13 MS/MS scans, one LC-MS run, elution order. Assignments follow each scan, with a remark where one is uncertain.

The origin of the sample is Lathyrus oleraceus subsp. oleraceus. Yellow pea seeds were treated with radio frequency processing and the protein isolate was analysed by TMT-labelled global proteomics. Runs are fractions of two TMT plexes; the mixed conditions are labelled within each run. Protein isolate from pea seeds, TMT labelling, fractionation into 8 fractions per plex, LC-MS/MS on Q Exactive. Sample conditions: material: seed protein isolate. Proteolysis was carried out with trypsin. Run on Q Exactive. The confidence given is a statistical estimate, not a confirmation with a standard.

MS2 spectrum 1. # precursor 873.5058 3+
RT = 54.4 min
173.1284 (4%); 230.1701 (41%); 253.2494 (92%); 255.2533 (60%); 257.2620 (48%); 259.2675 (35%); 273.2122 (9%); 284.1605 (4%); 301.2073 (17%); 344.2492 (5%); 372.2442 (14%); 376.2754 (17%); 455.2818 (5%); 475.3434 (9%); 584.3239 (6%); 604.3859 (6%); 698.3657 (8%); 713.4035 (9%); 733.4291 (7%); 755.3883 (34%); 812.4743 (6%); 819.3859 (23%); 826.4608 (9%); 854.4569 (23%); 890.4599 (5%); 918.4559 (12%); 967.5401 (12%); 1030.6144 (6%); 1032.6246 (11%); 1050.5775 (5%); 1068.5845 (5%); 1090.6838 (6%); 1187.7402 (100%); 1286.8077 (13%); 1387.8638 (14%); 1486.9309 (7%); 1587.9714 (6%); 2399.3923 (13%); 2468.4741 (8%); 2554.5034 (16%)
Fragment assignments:
- 376.2754: y(1)+
- 475.3434: y(2)+
- 604.3859: y(3)+
- 733.4291: y(4)+
- 1090.6838: y(5)+
- 1187.7402: y(6)+
- 1286.8077: y(7)+
- 1387.8638: y(8)+
- 1486.9309: y(9)+
- 1587.9714: y(10)+
- 301.2073: b(1)+
- 372.2442: b(2)+
- 819.3859: b(6)+
- 918.4559: b(7)+
- 455.2818: b(3)-CH4SO+
- 584.3239: b(4)-CH4SO+
- 698.3657: b(5)-CH4SO+
- 755.3883: b(6)-CH4SO+
- 854.4569: b(7)-CH4SO+
- 967.5401: b(8)-CH4SO+
- 1068.5845: b(9)-CH4SO+
- 273.2122: a(1)+
- 344.2492: a(2)+
- 890.4599: a(7)+
- 713.4035: PK[TMT6plex]EE internal
- 812.4743: PK[TMT6plex]EEV internal
- 230.1701: intact tag
Proposed peptide: [TMT6plex]-AAM[Oxidation]ENGVLTVTVPK[TMT6plex]EEVK[TMT6plex], 99%

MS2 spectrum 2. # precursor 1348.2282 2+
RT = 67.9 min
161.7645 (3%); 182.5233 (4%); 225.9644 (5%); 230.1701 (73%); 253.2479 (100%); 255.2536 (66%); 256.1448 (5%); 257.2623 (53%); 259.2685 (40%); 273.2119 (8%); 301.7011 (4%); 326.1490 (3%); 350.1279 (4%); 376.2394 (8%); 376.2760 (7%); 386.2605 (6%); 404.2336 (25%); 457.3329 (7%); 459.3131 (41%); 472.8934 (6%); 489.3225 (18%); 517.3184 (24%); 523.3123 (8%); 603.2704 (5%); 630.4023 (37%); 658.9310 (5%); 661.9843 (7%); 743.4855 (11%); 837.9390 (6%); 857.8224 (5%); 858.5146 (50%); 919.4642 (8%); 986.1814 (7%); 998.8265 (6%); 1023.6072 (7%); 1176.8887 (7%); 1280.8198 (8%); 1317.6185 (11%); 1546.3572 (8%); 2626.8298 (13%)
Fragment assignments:
- 376.2760: y(1)+
- 523.3123: y(2)+
- 404.2336: b(2)+
- 517.3184: b(3)+
- 630.4023: b(4)+
- 743.4855: b(5)+
- 858.5146: b(6)+
- 459.3131: y(2)-CH4SO+
- 1317.6185: y(9)-CH4SO+
- 376.2394: a(2)+
- 489.3225: a(3)+
- 230.1701: intact tag
Proposed peptide: [TMT6plex]-SSILLDVK[TMT6plex]PWDDETDM[Oxidation]K[TMT6plex], 90%

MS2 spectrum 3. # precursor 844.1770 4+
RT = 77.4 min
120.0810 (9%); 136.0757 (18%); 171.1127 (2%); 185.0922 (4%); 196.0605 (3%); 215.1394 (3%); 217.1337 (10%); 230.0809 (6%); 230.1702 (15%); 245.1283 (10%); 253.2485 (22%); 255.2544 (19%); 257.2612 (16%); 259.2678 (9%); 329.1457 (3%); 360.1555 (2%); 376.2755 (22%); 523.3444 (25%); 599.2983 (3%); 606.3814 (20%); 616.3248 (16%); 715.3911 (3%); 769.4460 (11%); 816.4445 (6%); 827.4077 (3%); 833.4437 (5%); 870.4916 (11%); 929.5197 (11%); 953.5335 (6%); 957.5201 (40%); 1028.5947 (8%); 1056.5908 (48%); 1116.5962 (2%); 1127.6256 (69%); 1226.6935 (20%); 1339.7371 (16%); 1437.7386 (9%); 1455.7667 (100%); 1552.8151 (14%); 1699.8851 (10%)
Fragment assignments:
- 376.2755: y(1)+
- 523.3444: y(2)+
- 833.4437: y(4)+
- 616.3248: b(3)+
- 715.3911: b(4)+
- 957.5201: b(6)+
- 1056.5908: b(7)+
- 1127.6256: b(8)+
- 1226.6935: b(9)+
- 1455.7667: b(11)+
- 1552.8151: b(12)+
- 1699.8851: b(13)+
- 606.3814: y(3)-CH4SO+
- 769.4460: y(4)-CH4SO+
- 870.4916: y(5)-CH4SO+
- 599.2983: b(3)-NH3+
- 827.4077: b(5)-NH3+
- 929.5197: a(6)+
- 1028.5947: a(7)+
- 171.1127: VA internal
- 215.1394: IT internal
- 217.1337: PF-CO internal
- 245.1283: PF internal
- 329.1457: VND internal
- 360.1555: DPF internal
- 120.0810: F immonium
- 136.0757: Y immonium
- 230.1702: intact tag
Proposed peptide: [TMT6plex]-RDDVELVAVNDPFITTDYM[Oxidation]TYM[Oxidation]FK[TMT6plex], 99%

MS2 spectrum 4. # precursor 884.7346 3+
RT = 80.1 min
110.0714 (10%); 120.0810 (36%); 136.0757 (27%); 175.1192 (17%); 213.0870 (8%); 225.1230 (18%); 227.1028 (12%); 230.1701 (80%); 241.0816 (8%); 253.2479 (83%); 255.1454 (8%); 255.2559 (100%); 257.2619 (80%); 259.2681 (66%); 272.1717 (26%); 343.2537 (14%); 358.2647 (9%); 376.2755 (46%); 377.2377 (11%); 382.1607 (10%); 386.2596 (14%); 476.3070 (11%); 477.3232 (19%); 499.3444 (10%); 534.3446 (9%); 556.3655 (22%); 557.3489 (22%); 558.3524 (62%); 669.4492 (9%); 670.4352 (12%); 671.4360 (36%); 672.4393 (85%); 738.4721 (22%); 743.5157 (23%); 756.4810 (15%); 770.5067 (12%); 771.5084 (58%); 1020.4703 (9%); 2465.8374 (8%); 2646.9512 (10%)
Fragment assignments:
- 376.2755: y(1)+
- 477.3232: y(2)+
- 377.2377: b(1)+
- 476.3070: b(2)+
- 358.2647: y(1)-H2O+
- 120.0810: F immonium
- 136.0757: Y immonium
- 230.1701: intact tag
Proposed peptide: [+229.1629]-FVM[+15.9949]EEC[+45.9877]YDM[+15.9949]ELYEWTK[+229.1629], 90%

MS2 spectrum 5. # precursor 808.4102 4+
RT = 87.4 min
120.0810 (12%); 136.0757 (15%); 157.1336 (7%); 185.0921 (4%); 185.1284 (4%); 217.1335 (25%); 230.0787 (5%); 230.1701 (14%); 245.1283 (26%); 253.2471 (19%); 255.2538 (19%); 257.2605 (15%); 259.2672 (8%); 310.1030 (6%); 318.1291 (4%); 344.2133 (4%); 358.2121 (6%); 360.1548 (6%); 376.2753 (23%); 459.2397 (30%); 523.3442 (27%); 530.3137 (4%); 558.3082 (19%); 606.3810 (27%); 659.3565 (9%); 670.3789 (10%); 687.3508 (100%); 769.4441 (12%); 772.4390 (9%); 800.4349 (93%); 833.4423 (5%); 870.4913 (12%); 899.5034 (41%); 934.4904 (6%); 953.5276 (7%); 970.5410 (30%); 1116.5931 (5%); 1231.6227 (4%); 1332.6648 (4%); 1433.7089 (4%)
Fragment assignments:
- 376.2753: y(1)+
- 523.3442: y(2)+
- 670.3789: y(3)+
- 833.4423: y(4)+
- 934.4904: y(5)+
- 344.2133: b(1)+
- 459.2397: b(2)+
- 558.3082: b(3)+
- 687.3508: b(4)+
- 800.4349: b(5)+
- 899.5034: b(6)+
- 970.5410: b(7)+
- 606.3810: y(3)-CH4SO+
- 769.4441: y(4)-CH4SO+
- 870.4913: y(5)-CH4SO+
- 530.3137: a(3)+
- 659.3565: a(4)+
- 772.4390: a(5)+
- 157.1336: AI-CO internal
- 185.1284: AI internal
- 217.1335: PF-CO internal
- 230.0787: ND internal
- 245.1283: PF internal
- 318.1291: TTD internal
- 358.2121: PFI internal
- 360.1548: DPF internal
- 120.0810: F immonium
- 136.0757: Y immonium
- 230.1701: intact tag
Proposed peptide: [TMT6plex]-NDVELVAINDPFITTDYM[Oxidation]TYM[Oxidation]FK[TMT6plex], 99%

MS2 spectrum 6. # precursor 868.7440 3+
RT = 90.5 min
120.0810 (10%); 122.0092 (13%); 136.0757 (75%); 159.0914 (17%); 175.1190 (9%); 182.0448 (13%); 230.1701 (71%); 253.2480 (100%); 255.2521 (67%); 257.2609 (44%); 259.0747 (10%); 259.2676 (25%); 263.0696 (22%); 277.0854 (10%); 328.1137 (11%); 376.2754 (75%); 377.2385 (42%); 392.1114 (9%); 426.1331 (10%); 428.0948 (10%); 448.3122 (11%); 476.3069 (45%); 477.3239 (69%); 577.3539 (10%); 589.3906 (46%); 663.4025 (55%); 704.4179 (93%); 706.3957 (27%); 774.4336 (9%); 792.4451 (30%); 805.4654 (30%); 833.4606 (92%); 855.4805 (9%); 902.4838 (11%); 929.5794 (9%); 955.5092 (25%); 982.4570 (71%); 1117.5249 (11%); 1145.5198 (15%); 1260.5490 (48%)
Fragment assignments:
- 376.2754: y(1)+
- 477.3239: y(2)+
- 663.4025: y(3)+
- 792.4451: y(4)+
- 955.5092: y(5)+
- 377.2385: b(1)+
- 476.3069: b(2)+
- 589.3906: b(3)+
- 704.4179: b(4)+
- 833.4606: b(5)+
- 982.4570: b(6)+
- 1145.5198: b(7)+
- 1260.5490: b(8)+
- 774.4336: y(4)-H2O+
- 448.3122: a(2)+
- 1117.5249: a(7)+
- 259.0747: M[+15.9949]E-H2O internal
- 263.0696: DM[+15.9949] internal
- 277.0854: M[+15.9949]E internal
- 392.1114: DM[+15.9949]E internal
- 426.1331: YDM[+15.9949] internal
- 428.0948: C[+45.9877]YD internal
- 120.0810: F immonium
- 136.0757: Y immonium
- 159.0914: W immonium
- 230.1701: intact tag
Proposed peptide: [+229.1629]-FVIDEC[+45.9877]YDM[+15.9949]ELYEWTK[+229.1629], 90%
Further peaks fit a co-eluting peptide: [TMT6plex]-SFIEVNEEGTEAAAATAATILLR/3 at m/z 869.47, with y(1)+ 175.1190, b(3)+ 577.3539, b(4)+ 706.3957, b(5)+ 805.4654, y(9)+ 929.5794

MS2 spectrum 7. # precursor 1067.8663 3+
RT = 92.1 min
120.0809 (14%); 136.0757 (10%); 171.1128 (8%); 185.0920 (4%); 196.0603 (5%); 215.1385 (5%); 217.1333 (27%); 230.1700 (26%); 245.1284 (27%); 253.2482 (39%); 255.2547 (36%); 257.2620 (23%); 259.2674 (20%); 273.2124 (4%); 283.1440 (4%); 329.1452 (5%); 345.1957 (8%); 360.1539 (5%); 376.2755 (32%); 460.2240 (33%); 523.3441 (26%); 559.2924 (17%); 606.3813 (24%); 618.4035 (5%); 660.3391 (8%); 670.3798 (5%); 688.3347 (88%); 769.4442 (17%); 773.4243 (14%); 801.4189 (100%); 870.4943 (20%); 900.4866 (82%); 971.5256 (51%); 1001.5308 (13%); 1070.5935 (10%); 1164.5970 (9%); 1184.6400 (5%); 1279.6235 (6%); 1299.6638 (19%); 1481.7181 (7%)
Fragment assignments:
- 376.2755: y(1)+
- 523.3441: y(2)+
- 670.3798: y(3)+
- 345.1957: b(1)+
- 460.2240: b(2)+
- 559.2924: b(3)+
- 688.3347: b(4)+
- 801.4189: b(5)+
- 900.4866: b(6)+
- 971.5256: b(7)+
- 1070.5935: b(8)+
- 1184.6400: b(9)+
- 1299.6638: b(10)+
- 606.3813: y(3)-CH4SO+
- 769.4442: y(4)-CH4SO+
- 870.4943: y(5)-CH4SO+
- 1001.5308: y(6)-CH4SO+
- 1164.5970: y(7)-CH4SO+
- 1279.6235: y(8)-CH4SO+
- 1481.7181: y(10)-CH4SO+
- 660.3391: a(4)+
- 773.4243: a(5)+
- 171.1128: VA internal
- 215.1385: IT internal
- 217.1333: PF-CO internal
- 245.1284: PF internal
- 329.1452: VND internal
- 360.1539: DPF internal
- 120.0809: F immonium
- 136.0757: Y immonium
- 230.1700: intact tag
Proposed peptide: [TMT6plex]-DDVELVAVNDPFITTDYMTYM[Oxidation]FK[TMT6plex], 95%

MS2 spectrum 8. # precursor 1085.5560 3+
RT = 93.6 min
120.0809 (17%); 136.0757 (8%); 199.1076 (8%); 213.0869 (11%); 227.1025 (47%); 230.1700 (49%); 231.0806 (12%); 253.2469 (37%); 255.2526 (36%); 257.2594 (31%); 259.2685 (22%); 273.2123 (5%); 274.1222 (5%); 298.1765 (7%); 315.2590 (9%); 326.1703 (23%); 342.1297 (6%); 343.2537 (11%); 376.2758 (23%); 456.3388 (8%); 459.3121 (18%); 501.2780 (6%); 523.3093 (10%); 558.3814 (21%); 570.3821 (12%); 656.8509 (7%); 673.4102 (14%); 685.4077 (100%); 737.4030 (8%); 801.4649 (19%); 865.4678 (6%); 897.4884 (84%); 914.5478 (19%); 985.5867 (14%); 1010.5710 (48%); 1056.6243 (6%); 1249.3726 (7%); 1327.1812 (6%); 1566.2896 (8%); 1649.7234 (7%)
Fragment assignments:
- 376.2758: y(1)+
- 523.3093: y(2)+
- 737.4030: y(4)+
- 865.4678: y(5)+
- 343.2537: b(1)+
- 456.3388: b(2)+
- 570.3821: b(3)+
- 685.4077: b(4)+
- 897.4884: b(6)+
- 1010.5710: b(7)+
- 459.3121: y(2)-CH4SO+
- 558.3814: y(3)-CH4SO+
- 673.4102: y(4)-CH4SO+
- 801.4649: y(5)-CH4SO+
- 914.5478: y(6)-CH4SO+
- 985.5867: y(7)-CH4SO+
- 1056.6243: y(8)-CH4SO+
- 315.2590: a(1)+
- 199.1076: PE-CO internal
- 213.0869: DP internal
- 227.1025: PE internal
- 326.1703: PDL internal
- 342.1297: DPE internal
- 120.0809: F immonium
- 230.1700: intact tag
Proposed peptide: [TMT6plex]-ILNDPDLMTAFSDPEVM[Oxidation]AALQDVM[Oxidation]K[TMT6plex], 55%; else [TMT6plex]-ILNDPDLM[Oxidation]TAFSDPEVMAALQDVM[Oxidation]K[TMT6plex], 30%
Same sequence; the site is what is uncertain.

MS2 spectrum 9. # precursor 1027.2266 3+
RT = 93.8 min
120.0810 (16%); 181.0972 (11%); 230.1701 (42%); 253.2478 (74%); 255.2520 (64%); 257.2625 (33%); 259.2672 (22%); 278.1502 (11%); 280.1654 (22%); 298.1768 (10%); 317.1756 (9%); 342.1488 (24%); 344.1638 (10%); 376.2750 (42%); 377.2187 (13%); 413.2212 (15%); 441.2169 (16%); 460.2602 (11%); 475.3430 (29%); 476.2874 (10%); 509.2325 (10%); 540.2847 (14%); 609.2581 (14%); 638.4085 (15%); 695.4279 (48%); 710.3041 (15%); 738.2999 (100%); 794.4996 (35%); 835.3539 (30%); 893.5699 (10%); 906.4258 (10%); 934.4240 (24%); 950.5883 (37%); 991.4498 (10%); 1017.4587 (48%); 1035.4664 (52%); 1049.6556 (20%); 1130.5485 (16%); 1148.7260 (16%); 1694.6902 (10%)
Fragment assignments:
- 376.2750: y(1)+
- 475.3430: y(2)+
- 638.4085: y(3)+
- 695.4279: y(4)+
- 794.4996: y(5)+
- 893.5699: y(6)+
- 950.5883: y(7)+
- 1049.6556: y(8)+
- 1148.7260: y(9)+
- 460.2602: b(2)+
- 609.2581: b(3)+
- 738.2999: b(4)+
- 835.3539: b(5)+
- 934.4240: b(6)+
- 1035.4664: b(7)+
- 1017.4587: b(7)-H2O+
- 1130.5485: b(8)-H2O+
- 710.3041: a(4)+
- 906.4258: a(6)+
- 280.1654: PVT-H2O internal
- 298.1768: PVT internal
- 342.1488: PPM[+15.9949] internal
- 344.1638: PM[+15.9949]V internal
- 441.2169: PPM[+15.9949]V internal
- 540.2847: PPM[+15.9949]VV internal
- 230.1701: intact tag
Proposed peptide: [+229.1629]-ETC[+45.9877]EPVTIIETPPM[+15.9949]VVVGVVGYVK[+229.1629], 90%

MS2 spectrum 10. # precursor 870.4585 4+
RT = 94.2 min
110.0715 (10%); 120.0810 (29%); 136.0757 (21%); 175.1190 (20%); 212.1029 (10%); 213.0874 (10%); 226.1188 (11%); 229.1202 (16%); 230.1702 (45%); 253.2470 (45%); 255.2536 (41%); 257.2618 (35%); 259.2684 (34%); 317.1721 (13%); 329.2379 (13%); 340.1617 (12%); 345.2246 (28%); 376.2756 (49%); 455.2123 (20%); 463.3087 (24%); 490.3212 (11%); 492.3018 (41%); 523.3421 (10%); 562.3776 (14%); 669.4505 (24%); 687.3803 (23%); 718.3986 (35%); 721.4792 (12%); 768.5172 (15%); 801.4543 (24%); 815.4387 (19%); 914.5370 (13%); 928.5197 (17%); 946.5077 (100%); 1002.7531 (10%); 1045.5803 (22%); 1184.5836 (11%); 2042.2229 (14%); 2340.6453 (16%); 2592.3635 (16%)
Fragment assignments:
- 175.1190: y(1)+
- 345.2246: y(3)+
- 687.3803: y(7)+
- 815.4387: y(8)+
- 928.5197: y(9)+
- 329.2379: b(1)+
- 492.3018: b(2)+
- 718.3986: b(4)+
- 946.5077: b(6)+
- 1045.5803: b(7)+
- 455.2123: PELD internal
- 136.0757: Y immonium
- 230.1702: intact tag
Proposed peptide: [TMT6plex]-VYPELDVIGGNVVTM[Oxidation]YQAENLIQAGVDGLR, 90%

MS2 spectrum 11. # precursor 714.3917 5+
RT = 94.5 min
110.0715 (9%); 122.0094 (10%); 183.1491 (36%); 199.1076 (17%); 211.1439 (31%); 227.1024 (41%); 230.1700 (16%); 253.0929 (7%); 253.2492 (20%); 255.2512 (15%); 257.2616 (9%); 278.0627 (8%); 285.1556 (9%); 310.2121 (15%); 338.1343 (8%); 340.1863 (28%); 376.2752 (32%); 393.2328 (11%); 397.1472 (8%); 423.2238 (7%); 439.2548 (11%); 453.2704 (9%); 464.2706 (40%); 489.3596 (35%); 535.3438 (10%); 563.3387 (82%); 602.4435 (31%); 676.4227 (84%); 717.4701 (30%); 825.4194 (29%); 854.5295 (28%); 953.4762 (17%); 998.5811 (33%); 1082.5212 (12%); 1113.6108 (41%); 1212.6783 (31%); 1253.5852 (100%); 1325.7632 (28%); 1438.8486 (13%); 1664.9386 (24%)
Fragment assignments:
- 376.2752: y(1)+
- 489.3596: y(2)+
- 602.4435: y(3)+
- 717.4701: y(4)+
- 854.5295: y(5)+
- 998.5811: y(7)+
- 1113.6108: y(8)+
- 1212.6783: y(9)+
- 1325.7632: y(10)+
- 1438.8486: y(11)+
- 1664.9386: y(13)+
- 393.2328: b(1)+
- 464.2706: b(2)+
- 563.3387: b(3)+
- 676.4227: b(4)+
- 825.4194: b(5)+
- 953.4762: b(6)+
- 1082.5212: b(7)+
- 1253.5852: b(9)+
- 535.3438: a(3)+
- 183.1491: PI-CO internal
- 199.1076: EP-CO internal
- 211.1439: PI internal
- 227.1024: EP internal
- 253.0929: HD internal
- 278.0627: C[+45.9877]Q internal
- 285.1556: NGL internal
- 310.2121: LVP internal
- 340.1863: PEI internal
- 397.1472: DGSH internal
- 439.2548: PIVE internal
- 453.2704: PEIL internal
- 110.0715: H immonium
- 230.1700: intact tag
Proposed peptide: [+229.1629]-YAVIC[+45.9877]QENGLVPIVEPEILVDGSHDILK[+229.1629], 90%

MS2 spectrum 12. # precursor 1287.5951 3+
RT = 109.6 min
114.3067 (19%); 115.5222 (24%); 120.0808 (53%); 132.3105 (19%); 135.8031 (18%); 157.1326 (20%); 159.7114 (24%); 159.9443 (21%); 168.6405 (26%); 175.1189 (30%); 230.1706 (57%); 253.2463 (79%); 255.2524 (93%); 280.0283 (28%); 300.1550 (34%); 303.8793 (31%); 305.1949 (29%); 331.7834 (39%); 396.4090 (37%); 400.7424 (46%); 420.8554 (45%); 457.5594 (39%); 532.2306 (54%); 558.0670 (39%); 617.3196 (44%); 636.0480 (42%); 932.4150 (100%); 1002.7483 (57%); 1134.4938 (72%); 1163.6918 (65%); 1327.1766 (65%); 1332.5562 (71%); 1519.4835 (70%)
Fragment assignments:
- 175.1189: y(1)+
- 617.3196: b(4)+
- 932.4150: b(7)+
- 1134.4938: b(9)+
- 300.1550: ALD internal
- 120.0808: F immonium
- 230.1706: intact tag
Proposed peptide: [+229.1629]-QSGDDEAMALDETFC[+45.9877]TALEYGLPPTGGWGLGIDR, 60%; else none of these, 40%

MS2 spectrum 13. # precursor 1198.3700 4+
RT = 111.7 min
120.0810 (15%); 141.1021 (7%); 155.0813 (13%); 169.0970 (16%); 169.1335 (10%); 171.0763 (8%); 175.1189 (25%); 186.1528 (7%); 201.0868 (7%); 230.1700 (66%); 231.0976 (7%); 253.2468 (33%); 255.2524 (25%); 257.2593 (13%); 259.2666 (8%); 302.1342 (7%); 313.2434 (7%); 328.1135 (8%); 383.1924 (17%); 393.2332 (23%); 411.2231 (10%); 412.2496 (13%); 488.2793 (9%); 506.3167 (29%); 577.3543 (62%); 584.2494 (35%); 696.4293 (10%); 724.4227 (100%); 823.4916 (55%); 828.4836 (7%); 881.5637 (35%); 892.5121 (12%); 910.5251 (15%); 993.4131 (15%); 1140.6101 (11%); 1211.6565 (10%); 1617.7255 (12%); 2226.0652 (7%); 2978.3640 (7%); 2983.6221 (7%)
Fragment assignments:
- 175.1189: y(1)+
- 584.2494: y(4)+
- 993.4131: y(7)+
- 1617.7255: y(13)+
- 2226.0652: y(19)+
- 393.2332: b(1)+
- 506.3167: b(2)+
- 577.3543: b(3)+
- 724.4227: b(4)+
- 823.4916: b(5)+
- 910.5251: b(6)+
- 1140.6101: b(8)+
- 1211.6565: b(9)+
- 892.5121: b(6)-H2O+
- 696.4293: a(4)+
- 141.1021: PA-CO internal
- 155.0813: PG internal
- 169.0970: PA internal
- 201.0868: EA internal
- 231.0976: TE internal
- 302.1342: TEA internal
- 383.1924: PGID internal
- 411.2231: PAIE internal
- 881.5637: PAIELK[TMT6plex] internal
- 120.0810: F immonium
- 230.1700: intact tag
Proposed peptide: [TMT6plex]-YIAFVSTEAETDQPAIELK[TMT6plex]PGIDLLGPVEEIFFDMYDR, 90%